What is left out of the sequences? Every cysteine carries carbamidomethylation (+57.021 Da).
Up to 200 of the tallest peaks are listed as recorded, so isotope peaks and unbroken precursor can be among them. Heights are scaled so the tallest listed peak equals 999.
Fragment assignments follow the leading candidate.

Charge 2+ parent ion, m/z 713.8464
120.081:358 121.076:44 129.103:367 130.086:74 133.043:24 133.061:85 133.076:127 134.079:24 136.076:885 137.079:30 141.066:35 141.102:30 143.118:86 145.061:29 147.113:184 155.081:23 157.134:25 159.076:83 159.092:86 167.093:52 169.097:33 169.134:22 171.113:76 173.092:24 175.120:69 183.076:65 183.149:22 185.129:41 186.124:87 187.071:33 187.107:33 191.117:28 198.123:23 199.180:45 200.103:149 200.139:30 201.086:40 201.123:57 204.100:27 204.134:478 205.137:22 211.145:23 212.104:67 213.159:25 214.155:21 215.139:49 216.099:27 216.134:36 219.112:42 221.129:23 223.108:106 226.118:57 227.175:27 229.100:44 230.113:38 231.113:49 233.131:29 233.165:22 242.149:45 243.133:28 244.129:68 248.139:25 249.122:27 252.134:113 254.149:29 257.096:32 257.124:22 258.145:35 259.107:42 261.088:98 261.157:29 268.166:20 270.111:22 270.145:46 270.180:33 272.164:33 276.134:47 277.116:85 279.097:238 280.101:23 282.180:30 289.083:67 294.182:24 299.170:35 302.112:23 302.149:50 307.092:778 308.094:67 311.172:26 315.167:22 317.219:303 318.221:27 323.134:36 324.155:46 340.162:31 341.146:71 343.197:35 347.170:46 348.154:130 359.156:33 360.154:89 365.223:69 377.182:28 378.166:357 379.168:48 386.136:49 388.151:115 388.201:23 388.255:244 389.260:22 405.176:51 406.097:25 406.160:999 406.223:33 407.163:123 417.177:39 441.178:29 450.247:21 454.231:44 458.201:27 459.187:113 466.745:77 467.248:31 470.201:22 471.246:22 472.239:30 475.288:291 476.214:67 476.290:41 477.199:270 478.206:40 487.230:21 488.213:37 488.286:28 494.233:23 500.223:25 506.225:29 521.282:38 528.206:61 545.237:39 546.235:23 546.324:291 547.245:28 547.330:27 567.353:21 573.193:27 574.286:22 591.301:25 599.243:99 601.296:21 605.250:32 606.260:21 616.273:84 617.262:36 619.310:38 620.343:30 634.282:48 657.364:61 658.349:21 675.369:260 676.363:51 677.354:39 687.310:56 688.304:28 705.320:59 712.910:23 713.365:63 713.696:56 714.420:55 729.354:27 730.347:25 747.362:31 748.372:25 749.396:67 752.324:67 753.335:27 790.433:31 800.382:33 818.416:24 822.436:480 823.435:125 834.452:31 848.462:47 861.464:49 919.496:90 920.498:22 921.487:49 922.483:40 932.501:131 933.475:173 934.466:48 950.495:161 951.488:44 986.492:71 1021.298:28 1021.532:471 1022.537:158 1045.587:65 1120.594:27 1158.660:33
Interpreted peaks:
  406.16 b3
  136.08 Imm-Y
  307.09 b2
  822.44 y8
  204.13 y2
  1021.53 y10
  129.10 y1-H2O
  120.08 Imm-F
  378.17 a3
  317.22 y3
  475.29 y5
  546.32 y6
  477.20 b4
  675.37 y7
  388.26 y4
  279.10 a2
  147.11 y1
  933.48 y9-NH3
  950.50 y9
  1022.54 y10 13C
  200.10 int. AQ
  348.15 int. FEA
  823.44 y8 13C
  407.16 b3 13C
  388.15 b3-H2O
  459.19 b4-H2O
  186.12 y2-H2O
  143.12 int. VA-CO
  277.12 int. FE
  159.08 int. AS
  466.75 y9-H2O 2+
  171.11 int. VA
  130.09 y1-NH3
  212.10 int. ASA-H2O
  752.32 b6
  289.08 b2-H2O
  476.21 int. AQFE
  308.09 b2 13C
  183.08 int. EA-H2O
  405.18 int. QFE
  379.17 a3 13C
  276.13 int. QF
  347.17 int. AQF
  242.15 int. ALG
  259.11 int. FE-H2O
  185.13 int. AL
  476.29 y5 13C
  478.21 b4 13C
  201.09 int. EA
  230.11 int. ASA
  299.17 int. VAQ
  141.07 int. AS-H2O
  343.20 int. ASAL
  187.11 y2-NH3
  359.16 int. EASA
  467.25 y9-H2O 2+ 13C
  137.08 Imm-Y 13C
  1120.59 y11
  249.12 int. FE-CO
  318.22 y3 13C
  753.34 b6 13C
  547.33 y6 13C
  157.13 int. AL-CO
  248.14 int. QF-CO
  173.09 int. EA-CO
  280.10 a2 13C
  389.26 y4 13C
  205.14 y2 13C
Suggested sequence: [+27.9949]-DYVAQFEASALGK
Reliability: 0.80

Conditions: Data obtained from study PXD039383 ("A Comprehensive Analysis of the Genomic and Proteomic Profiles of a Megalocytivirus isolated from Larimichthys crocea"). The origin of the sample is Megalocytivirus sp. The sample: strain: FD201807; material: supernatant of virus-infected cells; genome: OQ475017. Enzyme: trypsin. MS2 spectra: HCD, acquired on Q Exactive HF.